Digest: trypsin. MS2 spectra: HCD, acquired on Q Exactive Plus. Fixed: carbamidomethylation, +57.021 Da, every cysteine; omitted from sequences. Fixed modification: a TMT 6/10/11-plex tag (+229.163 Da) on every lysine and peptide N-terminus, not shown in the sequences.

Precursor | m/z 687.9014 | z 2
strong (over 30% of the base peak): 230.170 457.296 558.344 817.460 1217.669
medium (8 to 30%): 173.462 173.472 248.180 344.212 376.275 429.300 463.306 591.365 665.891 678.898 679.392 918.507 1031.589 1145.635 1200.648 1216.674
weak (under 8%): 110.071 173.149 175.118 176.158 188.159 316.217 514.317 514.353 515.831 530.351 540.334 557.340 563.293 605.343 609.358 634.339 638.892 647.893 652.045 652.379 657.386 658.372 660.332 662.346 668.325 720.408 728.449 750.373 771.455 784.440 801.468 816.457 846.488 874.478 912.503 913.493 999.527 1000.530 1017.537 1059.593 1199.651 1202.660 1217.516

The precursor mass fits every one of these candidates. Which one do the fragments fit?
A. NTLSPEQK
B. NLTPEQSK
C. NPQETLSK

Option B: NLTPEQSK. Count the b and y ions that match: 6 for A, 13 for B and 6 for C.

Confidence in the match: secure, 99%
Ion assignments:
230.17 → intact tag
316.22 → a1
344.21 → b1
376.28 → y1
429.30 → a2
457.30 → b2
463.31 → y2
530.35 → a3
540.33 → b3-18
558.34 → b3
591.37 → y3
678.90 → precursor-18^2
679.39 → precursor-17^2
720.41 → y4
784.44 → b5
817.46 → y5
912.50 → b6
918.51 → y6
999.53 → b7
1000.53 → b7 isotope
1031.59 → y7